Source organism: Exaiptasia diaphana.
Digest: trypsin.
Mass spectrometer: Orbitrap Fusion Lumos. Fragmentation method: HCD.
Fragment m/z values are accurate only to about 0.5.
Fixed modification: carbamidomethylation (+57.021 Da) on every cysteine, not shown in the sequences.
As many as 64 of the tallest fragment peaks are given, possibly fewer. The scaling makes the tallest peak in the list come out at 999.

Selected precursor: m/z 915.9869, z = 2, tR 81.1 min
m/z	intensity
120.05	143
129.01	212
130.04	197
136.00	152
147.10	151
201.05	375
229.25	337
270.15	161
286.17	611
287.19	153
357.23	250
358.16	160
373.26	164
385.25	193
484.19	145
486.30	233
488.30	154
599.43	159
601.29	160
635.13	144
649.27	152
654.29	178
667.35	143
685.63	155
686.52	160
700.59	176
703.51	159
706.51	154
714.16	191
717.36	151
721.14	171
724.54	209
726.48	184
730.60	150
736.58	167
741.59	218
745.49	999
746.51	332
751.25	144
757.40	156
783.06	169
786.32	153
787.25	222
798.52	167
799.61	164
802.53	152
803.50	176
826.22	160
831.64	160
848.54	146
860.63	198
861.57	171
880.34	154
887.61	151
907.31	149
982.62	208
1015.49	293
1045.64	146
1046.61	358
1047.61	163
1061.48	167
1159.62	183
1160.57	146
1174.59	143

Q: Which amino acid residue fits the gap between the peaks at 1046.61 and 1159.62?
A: For a gap of 113.01, the match is leucine or isoleucine (L/I), with residue mass 113.08.

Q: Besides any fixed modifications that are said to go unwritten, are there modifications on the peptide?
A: Negative.

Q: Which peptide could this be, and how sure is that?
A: DLGVASELWDPQFIIK [99%]

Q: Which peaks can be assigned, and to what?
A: 120.05: F immonium | 147.10: y1 | 201.05: a2 | 229.25: b2 | 286.17: b3 | 357.23: a4 | 373.26: y3 | 385.25: b4 | 654.29: b7-H2O | 745.49: y6 | 746.51: y6+i | 757.40: a8 | 860.63: y7 | 907.31: precursor-H2O²⁺ | 1046.61: y8 | 1047.61: y8+i | 1159.62: y9 | 1160.57: y9+i

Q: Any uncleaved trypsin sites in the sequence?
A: Zero missed sites.

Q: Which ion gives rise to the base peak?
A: The ion y6 accounts for m/z 745.49: the last 6 residues (PQFIIK), charge 1+.

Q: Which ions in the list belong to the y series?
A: y1, y3, y6, y7, y8 and y9.

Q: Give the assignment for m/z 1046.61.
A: The peak at m/z 1046.61 comes from y8, that is, the last 8 residues (WDPQFIIK), charge 1+.